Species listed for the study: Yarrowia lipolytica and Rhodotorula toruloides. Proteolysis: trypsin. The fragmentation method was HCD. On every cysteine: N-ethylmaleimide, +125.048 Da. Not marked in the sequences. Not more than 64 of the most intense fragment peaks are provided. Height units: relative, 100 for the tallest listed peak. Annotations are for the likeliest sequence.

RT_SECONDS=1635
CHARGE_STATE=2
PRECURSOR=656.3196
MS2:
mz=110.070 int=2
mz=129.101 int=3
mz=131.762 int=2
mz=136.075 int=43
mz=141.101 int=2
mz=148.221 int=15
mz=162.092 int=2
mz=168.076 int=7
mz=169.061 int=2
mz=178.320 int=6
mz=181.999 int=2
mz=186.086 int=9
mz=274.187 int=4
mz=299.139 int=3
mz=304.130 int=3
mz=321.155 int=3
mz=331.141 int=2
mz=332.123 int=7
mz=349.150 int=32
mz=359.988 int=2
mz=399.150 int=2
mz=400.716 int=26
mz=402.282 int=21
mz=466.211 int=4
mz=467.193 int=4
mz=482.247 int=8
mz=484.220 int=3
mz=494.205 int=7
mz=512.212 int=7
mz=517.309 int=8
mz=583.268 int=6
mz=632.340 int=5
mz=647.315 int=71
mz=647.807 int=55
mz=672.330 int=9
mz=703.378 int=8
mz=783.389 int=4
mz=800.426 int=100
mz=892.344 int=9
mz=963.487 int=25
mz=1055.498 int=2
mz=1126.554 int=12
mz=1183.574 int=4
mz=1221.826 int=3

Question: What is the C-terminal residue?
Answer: K (lysine).

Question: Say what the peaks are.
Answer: 402.282 y3 +VRK | 517.309 y4 +D | 632.340 y5 +D | 703.378 y6 +A | 800.426 y7 +P | 400.716 y7(2+) | 963.487 y8 +Y | 482.247 y8(2+) | 1126.554 y9 +Y | 1183.574 y10 +G | 186.086 b2 +QG | 349.150 b3 +Y | 512.212 b4 +Y | 583.268 b10(2+) | 129.101 y1-H2O | 168.076 b2-H2O | 169.061 b2-NH3 | 331.141 b3-H2O | 332.123 b3-NH3 | 494.205 b4-H2O | 892.344 b8-H2O | 321.155 a3 | 484.220 a4 | 647.315 parent-H2O(2+) | 647.807 parent-NH3(2+) | 399.150 int PADD | 136.075 imm(Y)

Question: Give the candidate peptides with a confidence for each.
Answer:
* QGYYPADDVRK (high, 99%)

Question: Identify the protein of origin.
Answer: 60S ribosomal protein L6 (Rt10032_c14g5295, A0A511KLN4, Rhodotorula toruloides), residues 45 to 55 (shared; other genes: 3).

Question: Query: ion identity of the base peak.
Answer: The identity of the m/z 800.426 peak is y7: the last 7 residues (PADDVRK), charge 1+.

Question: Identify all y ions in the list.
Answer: y3, y4, y5, y6, y7, y8, y9 and y10.

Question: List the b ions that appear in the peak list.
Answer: b2, b3, b4 and b10.